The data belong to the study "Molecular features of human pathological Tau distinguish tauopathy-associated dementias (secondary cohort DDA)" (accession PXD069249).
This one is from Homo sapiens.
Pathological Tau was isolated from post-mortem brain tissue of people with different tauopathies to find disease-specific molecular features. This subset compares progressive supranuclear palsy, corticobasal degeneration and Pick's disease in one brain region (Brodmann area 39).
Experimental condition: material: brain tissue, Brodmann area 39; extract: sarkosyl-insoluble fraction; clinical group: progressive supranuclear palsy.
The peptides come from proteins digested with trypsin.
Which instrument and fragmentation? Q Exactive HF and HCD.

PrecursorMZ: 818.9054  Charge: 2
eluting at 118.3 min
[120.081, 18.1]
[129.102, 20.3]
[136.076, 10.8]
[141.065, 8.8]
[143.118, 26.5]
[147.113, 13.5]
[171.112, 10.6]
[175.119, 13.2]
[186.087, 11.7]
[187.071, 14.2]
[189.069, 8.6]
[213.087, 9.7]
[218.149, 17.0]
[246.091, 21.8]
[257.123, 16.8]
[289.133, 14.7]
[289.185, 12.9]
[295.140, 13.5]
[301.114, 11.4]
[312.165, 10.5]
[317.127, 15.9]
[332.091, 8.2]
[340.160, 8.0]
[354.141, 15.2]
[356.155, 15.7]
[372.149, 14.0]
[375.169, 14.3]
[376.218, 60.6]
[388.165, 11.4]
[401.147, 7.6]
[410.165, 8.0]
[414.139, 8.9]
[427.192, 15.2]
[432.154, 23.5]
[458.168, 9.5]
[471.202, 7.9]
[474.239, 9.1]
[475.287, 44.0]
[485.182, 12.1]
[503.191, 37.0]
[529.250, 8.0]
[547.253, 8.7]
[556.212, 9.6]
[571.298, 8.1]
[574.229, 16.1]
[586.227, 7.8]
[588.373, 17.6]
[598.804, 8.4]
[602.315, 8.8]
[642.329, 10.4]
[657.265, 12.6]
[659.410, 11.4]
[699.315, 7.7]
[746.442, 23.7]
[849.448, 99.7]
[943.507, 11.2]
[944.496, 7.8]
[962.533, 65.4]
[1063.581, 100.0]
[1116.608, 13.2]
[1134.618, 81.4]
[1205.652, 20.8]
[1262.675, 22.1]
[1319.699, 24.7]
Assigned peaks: y1-H2O at 129.10; y1 at 147.11; int GGA at 186.09; b2 at 187.07; int MG at 189.07; y2 at 218.15; int MGG at 246.09; int GGAA at 257.12; y3 at 289.19; int MGGA at 317.13; int ICSA at 375.17; y4 at 376.22; b5-H2O at 414.14; b5 at 432.15; y5 at 475.29; b6-H2O at 485.18; b6 at 503.19; b7-H2O at 556.21; b7 at 574.23; y6 at 588.37; b8-H2O at 657.27; y7 at 659.41; y8 at 746.44; y9 at 849.45; y10 at 962.53; y11 at 1063.58; y12-H2O at 1116.61; y12 at 1134.62; y13 at 1205.65; y14 at 1262.68; y15 at 1319.70
Potential peptides:
- ADMGGAATICSAIVSAAK - 0.99
Chemical formula: C67H117N19O24S2
Theoretical neutral mass: 1635.7960 Da
Bonds covered: 16 of 17
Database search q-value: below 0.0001
Source protein: Cytosol aminopeptidase (LAP3, P28838)
Location: 304-321
Observed mass: 1635.796 Da
Residues the ladder does not order: A1-D2